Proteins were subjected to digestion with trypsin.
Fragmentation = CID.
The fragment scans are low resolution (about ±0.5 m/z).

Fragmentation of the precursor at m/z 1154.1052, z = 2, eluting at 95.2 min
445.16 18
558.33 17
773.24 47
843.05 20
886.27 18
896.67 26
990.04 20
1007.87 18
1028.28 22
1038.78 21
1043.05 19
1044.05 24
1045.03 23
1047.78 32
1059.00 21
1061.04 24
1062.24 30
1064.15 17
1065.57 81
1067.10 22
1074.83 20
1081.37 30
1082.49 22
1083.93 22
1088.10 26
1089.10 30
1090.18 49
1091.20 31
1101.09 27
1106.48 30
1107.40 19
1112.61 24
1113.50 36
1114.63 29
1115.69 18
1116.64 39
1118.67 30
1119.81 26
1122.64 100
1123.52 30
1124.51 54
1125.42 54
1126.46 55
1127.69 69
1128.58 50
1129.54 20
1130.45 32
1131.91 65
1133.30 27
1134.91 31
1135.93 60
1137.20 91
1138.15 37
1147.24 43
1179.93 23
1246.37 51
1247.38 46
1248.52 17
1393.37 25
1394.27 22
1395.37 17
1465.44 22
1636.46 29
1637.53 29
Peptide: LVDTNGAGDAFVGGFLSQLLQGK (near certain, 99%)
Modified residues: none; Intensity explained: 25%; Measured neutral mass: 2306.196 Da
Ion assignments:
  1246.37 y12+
  1090.18 y10+
  773.24 y7+
  1247.38 y12+ isotope
  1147.24 y11+
  1047.78 y21++
  1091.20 y10+ isotope
  1636.46 y16+
  1637.53 y16+ isotope
  1393.37 y13+
  1061.04 b11+
  1044.05 b11-NH3+
  1394.27 y13+ isotope
  843.05 b9+
  1043.05 b11-H2O+
  445.16 y4+
  886.27 y8+